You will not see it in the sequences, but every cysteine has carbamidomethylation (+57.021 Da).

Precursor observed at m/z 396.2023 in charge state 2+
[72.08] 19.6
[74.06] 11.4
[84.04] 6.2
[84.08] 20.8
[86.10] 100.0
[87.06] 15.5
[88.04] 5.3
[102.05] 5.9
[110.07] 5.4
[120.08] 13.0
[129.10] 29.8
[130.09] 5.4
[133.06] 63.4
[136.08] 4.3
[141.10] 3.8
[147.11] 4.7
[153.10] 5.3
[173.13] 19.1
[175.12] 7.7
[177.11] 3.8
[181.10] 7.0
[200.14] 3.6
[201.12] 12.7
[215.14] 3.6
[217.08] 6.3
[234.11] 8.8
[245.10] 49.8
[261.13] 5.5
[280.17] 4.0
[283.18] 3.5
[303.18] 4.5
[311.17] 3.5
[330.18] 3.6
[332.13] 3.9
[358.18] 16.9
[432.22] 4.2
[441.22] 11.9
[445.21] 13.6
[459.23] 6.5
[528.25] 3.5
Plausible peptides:
1. ISPM[Oxidation]LTN	0.99
Chemical formula: C33H58N8O12S
Error: +0.7 ppm
Matched intensity: 65%
Bond coverage: 4 of 6
Observed mass: 790.390 Da
Labelled peaks: {"74.06": "immonium T", "86.10": "immonium L/I", "87.06": "immonium N", "133.06": "y1", "173.13": "a2", "201.12": "b2", "215.14": "LT internal", "217.08": "y2-NH3", "234.11": "y2", "245.10": "PM[Oxidation] internal", "261.13": "M[Oxidation]L internal", "280.17": "b3-H2O", "332.13": "SPM[Oxidation] internal", "358.18": "PM[Oxidation]L internal", "445.21": "b4", "459.23": "PM[Oxidation]LT internal"}

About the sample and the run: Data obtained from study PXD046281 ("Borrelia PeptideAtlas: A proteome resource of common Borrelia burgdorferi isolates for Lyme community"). Taxonomy: Borreliella burgdorferi. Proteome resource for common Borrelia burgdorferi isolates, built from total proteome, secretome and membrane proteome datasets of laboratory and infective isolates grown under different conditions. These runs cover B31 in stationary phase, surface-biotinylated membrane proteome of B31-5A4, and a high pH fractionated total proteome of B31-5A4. Experimental condition: run type: fraction series; strain: B31-5A4; extract: total proteome, high pH reversed-phase fractionation; fraction: fraction 2.